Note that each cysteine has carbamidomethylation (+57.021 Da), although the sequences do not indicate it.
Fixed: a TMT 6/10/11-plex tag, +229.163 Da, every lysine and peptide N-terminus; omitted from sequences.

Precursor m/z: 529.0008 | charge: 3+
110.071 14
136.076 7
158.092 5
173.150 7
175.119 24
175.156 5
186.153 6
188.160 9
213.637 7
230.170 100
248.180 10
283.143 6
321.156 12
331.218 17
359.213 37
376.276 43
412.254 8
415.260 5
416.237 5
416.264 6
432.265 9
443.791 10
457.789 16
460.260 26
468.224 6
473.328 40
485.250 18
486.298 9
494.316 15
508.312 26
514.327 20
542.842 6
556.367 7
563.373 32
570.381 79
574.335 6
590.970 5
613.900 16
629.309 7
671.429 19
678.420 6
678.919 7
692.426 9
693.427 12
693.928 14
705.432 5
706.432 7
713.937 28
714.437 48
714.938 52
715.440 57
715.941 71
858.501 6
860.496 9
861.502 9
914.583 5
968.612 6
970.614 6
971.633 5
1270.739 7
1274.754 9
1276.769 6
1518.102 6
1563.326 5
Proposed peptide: ETPKTPPK
How sure: very high
Mods: only the fixed ones; Molecular formula: C64[13C]12H128N13[15N]3O19; Theoretical neutral mass: 1583.9855 Da; Backbone bonds with an ion: 6 of 7; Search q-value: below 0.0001; Species: Mus musculus; Neutral mass: 1583.981 Da
Annotation:
110.071 14 ?
136.076 7 ?
158.092 5 ?
173.150 7 ?
175.119 24 ?
175.156 5 ?
186.153 6 ?
188.160 9 ?
213.637 7 ?
230.170 100 cleaved tag
248.180 10 ?
283.143 6 ?
321.156 12 ?
331.218 17 a1
359.213 37 b1
376.276 43 y1
412.254 8 ?
415.260 5 ?
416.237 5 ?
416.264 6 ?
432.265 9 a2
443.791 10 ?
457.789 16 b4(2+)
460.260 26 b2
468.224 6 ?
473.328 40 y2
485.250 18 ?
486.298 9 ?
494.316 15 ?
508.312 26 b5(2+)
514.327 20 ?
542.842 6 ?
556.367 7 internal TPK
563.373 32 y6(2+)
570.381 79 y3
574.335 6 ?
590.970 5 ?
613.900 16 y7(2+)
629.309 7 ?
671.429 19 y4
678.420 6 ?
678.919 7 ?
692.426 9 ?
693.427 12 ?
693.928 14 ?
705.432 5 ?
706.432 7 ?
713.937 28 ?
714.437 48 ?
714.938 52 ?
715.440 57 ?
715.941 71 ?
858.501 6 ?
860.496 9 ?
861.502 9 ?
914.583 5 ?
968.612 6 ?
970.614 6 ?
971.633 5 ?
1270.739 7 ?
1274.754 9 ?
1276.769 6 ?
1518.102 6 ?
1563.326 5 ?

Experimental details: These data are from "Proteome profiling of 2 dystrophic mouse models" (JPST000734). Sample: Mus musculus. Recorded for this sample: strain: C57BL/6 background; material: tibialis anterior muscle; health: mixed: healthy and Duchenne muscular dystrophy models; time: 16 weeks of age; multiplexed genotypes: wild type, mdx, mdx52 (3 mice each). The digesting enzyme was trypsin. Note that the data were acquired on Q Exactive with HCD fragmentation.